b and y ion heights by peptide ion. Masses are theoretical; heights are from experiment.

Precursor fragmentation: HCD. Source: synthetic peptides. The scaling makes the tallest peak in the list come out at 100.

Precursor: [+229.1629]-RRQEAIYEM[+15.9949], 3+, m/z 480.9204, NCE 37
m/z 492.301 (I=100) [b6^2], m/z 435.759 (I=89) [b5^2], m/z 573.833 (I=67) [b7^2], m/z 400.240 (I=62) [b4^2], m/z 166.053 (I=56) [y1],
m/z 638.354 (I=54) [b8^2], m/z 983.595 (I=6) [b6], m/z 335.719 (I=5) [b3^2], m/z 870.511 (I=5) [b5], m/z 799.474 (I=3) [b4],
m/z 271.690 (I=2) [b2^2], m/z 295.096 (I=2) [y2]

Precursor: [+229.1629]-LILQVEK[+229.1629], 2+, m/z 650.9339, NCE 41
m/z 343.254 (I=100) [b1], m/z 456.338 (I=59) [b2], m/z 697.481 (I=45) [b4], m/z 376.276 (I=43) [y1], m/z 569.422 (I=39) [b3],
m/z 845.529 (I=38) [y5], m/z 505.318 (I=35) [y2], m/z 604.387 (I=35) [y3], m/z 732.445 (I=23) [y4], m/z 958.613 (I=23) [y6],
m/z 796.549 (I=16) [b5], m/z 925.592 (I=9) [b6]

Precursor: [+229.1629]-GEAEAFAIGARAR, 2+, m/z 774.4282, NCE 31
m/z 651.854 (I=100) [b11^2], m/z 616.314 (I=76) [b4], m/z 175.119 (I=51) [y1], m/z 416.234 (I=50) [b2], m/z 687.372 (I=50) [b12^2],
m/z 566.815 (I=33) [y11^2], m/z 932.542 (I=31) [y9], m/z 905.457 (I=30) [b7], m/z 834.419 (I=21) [b6], m/z 1018.541 (I=21) [b8],
m/z 530.316 (I=18) [y5], m/z 1132.622 (I=18) [y11], m/z 643.400 (I=14) [y6]

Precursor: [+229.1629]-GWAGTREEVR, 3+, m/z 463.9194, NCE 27
m/z 558.785 (I=100) [b8^2], m/z 274.187 (I=50) [y2], m/z 608.320 (I=25) [b9^2], m/z 175.119 (I=12) [y1]

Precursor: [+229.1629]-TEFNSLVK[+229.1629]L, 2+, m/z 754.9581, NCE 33
m/z 689.411 (I=100) [b8^2], m/z 489.360 (I=51) [y2], m/z 460.260 (I=42) [b2], m/z 588.428 (I=25) [y3], m/z 331.218 (I=24) [b1],
m/z 1020.556 (I=24) [b7], m/z 921.488 (I=21) [b6], m/z 788.544 (I=18) [y5], m/z 1049.656 (I=18) [y7], m/z 607.329 (I=17) [b3],
m/z 721.372 (I=17) [b4], m/z 902.587 (I=16) [y6], m/z 808.404 (I=15) [b5], m/z 701.512 (I=12) [y4], m/z 1178.698 (I=11) [y8]

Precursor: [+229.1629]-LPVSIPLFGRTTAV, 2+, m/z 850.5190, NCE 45
m/z 343.254 (I=100) [b1], m/z 626.407 (I=46) [b4], m/z 961.547 (I=44) [y9], m/z 1357.784 (I=37) [y13], m/z 739.492 (I=20) [b5],
m/z 539.375 (I=16) [b3], m/z 1161.663 (I=15) [y11], m/z 440.307 (I=13) [b2], m/z 604.341 (I=8) [y6], m/z 751.410 (I=7) [y7],
m/z 189.123 (I=5) [y2], m/z 1074.631 (I=5) [y10], m/z 1260.731 (I=5) [y12], m/z 949.628 (I=4) [b7], m/z 547.320 (I=3) [y5],
m/z 864.494 (I=3) [y8], m/z 118.086 (I=2) [y1]

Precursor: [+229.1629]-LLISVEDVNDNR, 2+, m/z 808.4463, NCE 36
m/z 289.162 (I=100) [y2], m/z 343.254 (I=81) [b1], m/z 456.338 (I=71) [b2], m/z 617.300 (I=51) [y5], m/z 999.592 (I=43) [b7],
m/z 1273.638 (I=38) [y11], m/z 175.119 (I=37) [y1], m/z 569.422 (I=36) [b3], m/z 1047.470 (I=36) [y9], m/z 1160.554 (I=34) [y10],
m/z 656.454 (I=26) [b4], m/z 1327.731 (I=21) [b10], m/z 732.327 (I=13) [y6], m/z 884.565 (I=11) [b6], m/z 1098.661 (I=9) [b8],
m/z 861.370 (I=7) [y7], m/z 960.438 (I=7) [y8], m/z 404.189 (I=6) [y3], m/z 1441.774 (I=6) [b11], m/z 1212.704 (I=5) [b9]

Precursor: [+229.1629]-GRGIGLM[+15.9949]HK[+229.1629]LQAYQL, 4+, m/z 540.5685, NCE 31
m/z 634.038 (I=100) [b13^3], m/z 579.683 (I=99) [b12^3], m/z 556.004 (I=65) [b11^3], m/z 676.724 (I=42) [b14^3], m/z 475.624 (I=35) [b9^3],
m/z 513.318 (I=31) [b10^3], m/z 132.102 (I=18) [y1], m/z 260.160 (I=10) [y2], m/z 356.538 (I=5) [b8^3], m/z 423.224 (I=4) [y3],
m/z 465.773 (I=4) [b7^2], m/z 516.292 (I=4) [y11^3], m/z 534.303 (I=4) [b8^2], m/z 392.256 (I=1) [b6^2]

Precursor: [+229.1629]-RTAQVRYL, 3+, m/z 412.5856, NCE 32
m/z 375.219 (I=100) [y6^2], m/z 132.102 (I=12) [y1], m/z 550.335 (I=11) [y4], m/z 343.711 (I=9) [b4^2], m/z 393.245 (I=8) [b5^2],
m/z 193.639 (I=6) [b1^2], m/z 678.393 (I=6) [y5], m/z 451.266 (I=5) [y3], m/z 471.296 (I=4) [b6^2], m/z 295.165 (I=3) [y2],
m/z 749.430 (I=3) [y6], m/z 850.478 (I=3) [y7], m/z 244.163 (I=2) [b2^2], m/z 558.356 (I=2) [b3], m/z 279.682 (I=1) [b3^2]

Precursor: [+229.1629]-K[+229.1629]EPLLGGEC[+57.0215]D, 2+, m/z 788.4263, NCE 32
m/z 641.892 (I=100) [b8^2], m/z 520.349 (I=98) [b5^2], m/z 294.075 (I=91) [y2], m/z 548.860 (I=60) [b6^2], m/z 716.471 (I=57) [b2],
m/z 577.371 (I=52) [b7^2], m/z 721.908 (I=38) [b9^2], m/z 587.428 (I=34) [b1], m/z 926.608 (I=28) [b4], m/z 860.382 (I=22) [y8],
m/z 1039.692 (I=21) [b5], m/z 650.245 (I=11) [y6], m/z 1282.777 (I=11) [b8], m/z 537.161 (I=10) [y5], m/z 1096.713 (I=10) [b6],
m/z 1153.734 (I=9) [b7], m/z 813.523 (I=7) [b3], m/z 423.118 (I=3) [y3], m/z 134.045 (I=2) [y1], m/z 480.139 (I=2) [y4],
m/z 989.424 (I=2) [y9]

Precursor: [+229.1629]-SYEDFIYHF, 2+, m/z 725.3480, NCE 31
m/z 871.404 (I=100) [b5], m/z 984.488 (I=99) [b6], m/z 724.335 (I=70) [b4], m/z 1147.551 (I=70) [b7], m/z 303.145 (I=56) [y2],
m/z 466.208 (I=14) [y3], m/z 642.809 (I=9) [b8^2], m/z 609.308 (I=6) [b3], m/z 317.202 (I=3) [b1], m/z 480.266 (I=3) [b2],
m/z 579.293 (I=2) [y4]

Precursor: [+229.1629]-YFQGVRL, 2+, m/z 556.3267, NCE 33
m/z 490.779 (I=100) [b6^2], m/z 725.382 (I=71) [b4], m/z 393.234 (I=52) [b1], m/z 824.450 (I=46) [b5], m/z 719.420 (I=40) [y6],
m/z 668.361 (I=36) [b3], m/z 540.302 (I=33) [b2], m/z 132.102 (I=18) [y1], m/z 572.352 (I=16) [y5], m/z 444.293 (I=12) [y4],
m/z 288.203 (I=11) [y2], m/z 387.271 (I=4) [y3]

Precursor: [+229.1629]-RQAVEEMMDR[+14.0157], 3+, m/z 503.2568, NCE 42
m/z 189.135 (I=100) [y1], m/z 471.764 (I=24) [b6^2], m/z 407.243 (I=14) [b5^2], m/z 566.242 (I=14) [y4], m/z 695.285 (I=13) [y5],
m/z 824.328 (I=13) [y6], m/z 293.187 (I=9) [b3^2], m/z 386.271 (I=9) [b1], m/z 193.639 (I=8) [b1^2], m/z 435.202 (I=8) [y3],
m/z 257.669 (I=7) [b2^2], m/z 304.162 (I=7) [y2], m/z 942.521 (I=7) [b6], m/z 537.284 (I=6) [b7^2], m/z 660.318 (I=5) [b9^2],
m/z 342.721 (I=4) [b4^2], m/z 585.367 (I=4) [b3], m/z 813.478 (I=4) [b5], m/z 994.433 (I=4) [y8], m/z 923.396 (I=3) [y7]